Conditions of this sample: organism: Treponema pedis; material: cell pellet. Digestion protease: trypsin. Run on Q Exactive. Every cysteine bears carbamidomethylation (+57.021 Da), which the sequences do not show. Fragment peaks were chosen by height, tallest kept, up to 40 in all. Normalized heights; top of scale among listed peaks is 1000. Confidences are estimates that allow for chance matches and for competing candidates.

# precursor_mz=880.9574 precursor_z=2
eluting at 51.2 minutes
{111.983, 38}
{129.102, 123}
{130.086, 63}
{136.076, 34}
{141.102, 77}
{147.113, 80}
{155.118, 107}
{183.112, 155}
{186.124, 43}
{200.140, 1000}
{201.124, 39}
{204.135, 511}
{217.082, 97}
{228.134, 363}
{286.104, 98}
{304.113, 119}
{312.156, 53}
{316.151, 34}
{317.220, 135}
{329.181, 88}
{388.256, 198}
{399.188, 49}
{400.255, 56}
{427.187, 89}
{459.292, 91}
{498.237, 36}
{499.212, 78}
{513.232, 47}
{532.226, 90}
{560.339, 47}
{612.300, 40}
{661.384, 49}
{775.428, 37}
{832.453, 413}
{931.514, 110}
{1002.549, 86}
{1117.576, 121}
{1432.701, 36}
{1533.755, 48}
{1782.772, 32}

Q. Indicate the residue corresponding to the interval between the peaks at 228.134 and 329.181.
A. A gap of 101.047 fits threonine (T), residue mass 101.048.

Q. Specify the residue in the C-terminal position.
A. It is lysine (K).

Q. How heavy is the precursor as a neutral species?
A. The m/z less the proton mass (1.00728), all multiplied by 2, is 1759.900 Da.

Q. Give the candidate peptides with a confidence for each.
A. NITDSLDAVGNTTAAIGK (0.99)

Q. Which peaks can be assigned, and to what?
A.
  129.10 y1-H2O+
  130.09 y1-NH3+
  147.11 y1+
  183.11 SL-H2O internal
  186.12 y2-H2O+
  200.14 a2+
  201.12 SL internal
  204.14 y2+
  217.08 TD internal
  228.13 b2+
  286.10 TDS-H2O internal
  304.11 TDS internal
  312.16 b3-NH3+
  316.15 DSL internal
  317.22 y3+
  329.18 b3+
  388.26 y4+
  427.19 b4-NH3+
  459.29 y5+
  513.23 b5-H2O+
  560.34 y6+
  661.38 y7+
  775.43 y8+
  832.45 y9+
  931.51 y10+
  1002.55 y11+
  1117.58 y12+
  1432.70 y15+
  1533.76 y16+

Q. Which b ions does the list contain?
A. b2 and b3.